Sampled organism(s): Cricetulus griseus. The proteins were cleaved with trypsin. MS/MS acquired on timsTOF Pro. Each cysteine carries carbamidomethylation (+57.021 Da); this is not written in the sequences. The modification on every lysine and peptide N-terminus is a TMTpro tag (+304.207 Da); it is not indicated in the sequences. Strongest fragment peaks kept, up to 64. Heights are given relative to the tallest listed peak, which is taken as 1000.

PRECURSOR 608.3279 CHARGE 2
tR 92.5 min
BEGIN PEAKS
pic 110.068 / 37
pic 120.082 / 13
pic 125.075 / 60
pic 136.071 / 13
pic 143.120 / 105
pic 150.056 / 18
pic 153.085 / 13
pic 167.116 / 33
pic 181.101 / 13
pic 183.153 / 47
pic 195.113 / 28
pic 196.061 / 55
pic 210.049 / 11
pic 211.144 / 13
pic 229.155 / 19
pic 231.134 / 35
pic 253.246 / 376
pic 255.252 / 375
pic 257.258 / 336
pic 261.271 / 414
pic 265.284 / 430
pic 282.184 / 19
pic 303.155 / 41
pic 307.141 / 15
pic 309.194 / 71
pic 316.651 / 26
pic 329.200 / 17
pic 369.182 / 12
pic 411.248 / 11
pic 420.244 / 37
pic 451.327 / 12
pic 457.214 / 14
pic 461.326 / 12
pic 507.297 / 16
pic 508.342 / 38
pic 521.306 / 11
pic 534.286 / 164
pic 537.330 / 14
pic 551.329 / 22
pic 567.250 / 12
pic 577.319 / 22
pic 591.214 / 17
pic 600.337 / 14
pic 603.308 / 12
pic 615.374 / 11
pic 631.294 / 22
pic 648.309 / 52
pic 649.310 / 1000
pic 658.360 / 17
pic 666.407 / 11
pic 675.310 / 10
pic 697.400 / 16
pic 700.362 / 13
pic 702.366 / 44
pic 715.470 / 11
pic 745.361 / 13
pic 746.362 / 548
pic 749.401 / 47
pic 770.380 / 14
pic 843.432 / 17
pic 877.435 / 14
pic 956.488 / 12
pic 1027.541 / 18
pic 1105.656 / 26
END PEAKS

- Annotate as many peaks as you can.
  420.244 = b1 +D, 534.286 = b2 +N, 649.310 = b3 +D, 746.362 = b4 +P, 843.432 = b5 +P, 956.488 = b6 +I, 1027.541 = b7 +A, 631.294 = b3-H2O, 282.184 = internal PIA

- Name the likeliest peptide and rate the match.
  1. DNDPPIAVA (probable, 95%)